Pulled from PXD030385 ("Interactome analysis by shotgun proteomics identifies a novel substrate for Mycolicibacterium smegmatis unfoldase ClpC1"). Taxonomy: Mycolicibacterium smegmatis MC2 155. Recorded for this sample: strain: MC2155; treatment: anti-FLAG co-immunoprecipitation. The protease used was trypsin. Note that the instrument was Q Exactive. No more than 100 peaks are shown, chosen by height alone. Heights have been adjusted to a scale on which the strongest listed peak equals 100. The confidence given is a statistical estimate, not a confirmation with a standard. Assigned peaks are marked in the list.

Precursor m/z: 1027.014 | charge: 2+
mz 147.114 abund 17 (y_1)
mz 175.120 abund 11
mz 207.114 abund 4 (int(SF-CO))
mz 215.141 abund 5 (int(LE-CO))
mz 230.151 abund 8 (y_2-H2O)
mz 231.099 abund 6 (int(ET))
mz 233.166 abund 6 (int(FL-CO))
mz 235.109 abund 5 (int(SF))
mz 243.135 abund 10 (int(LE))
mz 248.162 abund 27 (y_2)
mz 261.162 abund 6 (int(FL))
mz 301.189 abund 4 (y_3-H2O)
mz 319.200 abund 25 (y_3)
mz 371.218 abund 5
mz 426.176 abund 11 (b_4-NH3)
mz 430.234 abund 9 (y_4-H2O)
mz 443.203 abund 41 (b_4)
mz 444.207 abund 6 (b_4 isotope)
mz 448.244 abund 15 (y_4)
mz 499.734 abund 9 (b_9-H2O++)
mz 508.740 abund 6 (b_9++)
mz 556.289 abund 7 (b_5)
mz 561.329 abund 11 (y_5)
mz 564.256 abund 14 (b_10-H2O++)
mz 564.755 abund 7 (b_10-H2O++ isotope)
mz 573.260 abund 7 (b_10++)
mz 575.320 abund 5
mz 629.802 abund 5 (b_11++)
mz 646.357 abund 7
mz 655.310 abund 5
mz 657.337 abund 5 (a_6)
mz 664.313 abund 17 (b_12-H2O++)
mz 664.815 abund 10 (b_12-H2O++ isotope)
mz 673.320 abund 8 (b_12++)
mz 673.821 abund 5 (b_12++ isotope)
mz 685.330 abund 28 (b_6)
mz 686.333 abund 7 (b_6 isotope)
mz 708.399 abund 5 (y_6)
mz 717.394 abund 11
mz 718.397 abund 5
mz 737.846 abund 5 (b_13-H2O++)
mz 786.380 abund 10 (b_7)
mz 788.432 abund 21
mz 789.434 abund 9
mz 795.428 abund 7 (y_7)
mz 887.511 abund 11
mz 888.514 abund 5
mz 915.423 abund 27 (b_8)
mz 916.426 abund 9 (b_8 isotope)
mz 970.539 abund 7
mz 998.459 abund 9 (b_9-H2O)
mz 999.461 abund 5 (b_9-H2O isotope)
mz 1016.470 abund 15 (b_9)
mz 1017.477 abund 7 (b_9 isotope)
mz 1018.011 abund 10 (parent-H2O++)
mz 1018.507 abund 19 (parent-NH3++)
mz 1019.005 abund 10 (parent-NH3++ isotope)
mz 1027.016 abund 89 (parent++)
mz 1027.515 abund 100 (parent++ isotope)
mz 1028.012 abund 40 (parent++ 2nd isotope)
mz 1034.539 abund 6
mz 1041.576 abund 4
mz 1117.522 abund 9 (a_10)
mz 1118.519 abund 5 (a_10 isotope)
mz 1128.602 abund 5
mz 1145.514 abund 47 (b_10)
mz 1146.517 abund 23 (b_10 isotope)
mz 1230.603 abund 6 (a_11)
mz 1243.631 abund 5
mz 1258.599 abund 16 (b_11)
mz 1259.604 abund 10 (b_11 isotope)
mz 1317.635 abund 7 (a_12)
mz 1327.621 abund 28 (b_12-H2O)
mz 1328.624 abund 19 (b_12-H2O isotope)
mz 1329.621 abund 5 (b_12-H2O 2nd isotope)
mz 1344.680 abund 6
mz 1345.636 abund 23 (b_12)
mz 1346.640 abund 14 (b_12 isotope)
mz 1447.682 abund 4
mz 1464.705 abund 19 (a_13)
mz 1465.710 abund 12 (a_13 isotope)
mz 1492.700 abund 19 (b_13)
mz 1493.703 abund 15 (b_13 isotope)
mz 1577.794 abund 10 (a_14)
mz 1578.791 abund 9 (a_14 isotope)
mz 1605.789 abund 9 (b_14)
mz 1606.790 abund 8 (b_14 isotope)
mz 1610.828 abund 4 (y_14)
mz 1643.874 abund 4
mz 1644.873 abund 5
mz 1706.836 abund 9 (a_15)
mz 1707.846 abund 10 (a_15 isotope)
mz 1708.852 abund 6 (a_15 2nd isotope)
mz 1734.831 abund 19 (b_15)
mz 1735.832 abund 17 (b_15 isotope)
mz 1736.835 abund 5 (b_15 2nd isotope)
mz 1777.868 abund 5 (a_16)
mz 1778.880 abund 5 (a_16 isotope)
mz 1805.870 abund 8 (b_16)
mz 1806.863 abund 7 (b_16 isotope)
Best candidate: RGNDLETETELSFLEATK (confidence 99%)
Monoisotopic mass: 2052.0011 Da
Share of listed intensity explained: 89%
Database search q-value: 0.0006
Protein's organism: Mycolicibacterium smegmatis
Residues whose order the peaks leave open: R1-D4